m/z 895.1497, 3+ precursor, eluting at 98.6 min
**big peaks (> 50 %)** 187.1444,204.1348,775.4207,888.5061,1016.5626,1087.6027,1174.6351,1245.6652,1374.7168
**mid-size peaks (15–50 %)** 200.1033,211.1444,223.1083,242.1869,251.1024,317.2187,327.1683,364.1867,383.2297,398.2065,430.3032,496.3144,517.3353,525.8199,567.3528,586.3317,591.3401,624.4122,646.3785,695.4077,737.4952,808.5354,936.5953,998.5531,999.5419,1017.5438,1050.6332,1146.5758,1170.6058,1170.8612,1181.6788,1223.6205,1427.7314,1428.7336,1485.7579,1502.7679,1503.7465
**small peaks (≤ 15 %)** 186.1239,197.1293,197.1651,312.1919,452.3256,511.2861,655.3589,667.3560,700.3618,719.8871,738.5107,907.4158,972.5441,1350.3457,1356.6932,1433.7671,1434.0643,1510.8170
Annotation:
y2: 204.1348
y3: 317.2187
y4: 430.3032
y5: 517.3353
y6: 646.3785
y7: 775.4207
y8: 888.5061
y9: 1016.5626
y10: 1087.6027
y11: 1174.6351
y12: 1245.6652
y13: 1374.7168
y14: 1502.7679
b2: 242.1869
b4: 452.3256
b6: 624.4122
b7: 737.4952
b8: 808.5354
b9: 936.5953
b10: 1050.6332
b10(2+): 525.8199
b11: 1181.6788
b11(2+): 591.3401
b13(2+): 719.8871
y2-H2O: 186.1239
y9-H2O: 998.5531
y9-NH3: 999.5419
y13-H2O: 1356.6932
y14-NH3: 1485.7579
internal AQ: 200.1033
internal LP: 211.1444
internal PLT: 312.1919
internal PLTA: 383.2297
internal PLTAL: 496.3144
internal PLTALA: 567.3528
Proposed sequence: KLPLTALAQNMQEASAQLEESLLGK
Match probability: 0.99
Alternative assignments: none found
Modified residues: none
Elemental formula: C116H199N31O39S
Taxon: Mus musculus
Measured neutral mass: 2682.427 Da
Stretches of unproven order: K1-L2, P3-L4, T5-A6, G24-K25

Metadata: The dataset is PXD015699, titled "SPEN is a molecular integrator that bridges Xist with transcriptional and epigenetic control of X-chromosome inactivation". Source species: Mus musculus. Experimental condition: material: nuclear extract; extract: GFP-trap immunoprecipitate. Digest: trypsin. Instrument used: Q Exactive HF-X. Fragmentation used: HCD.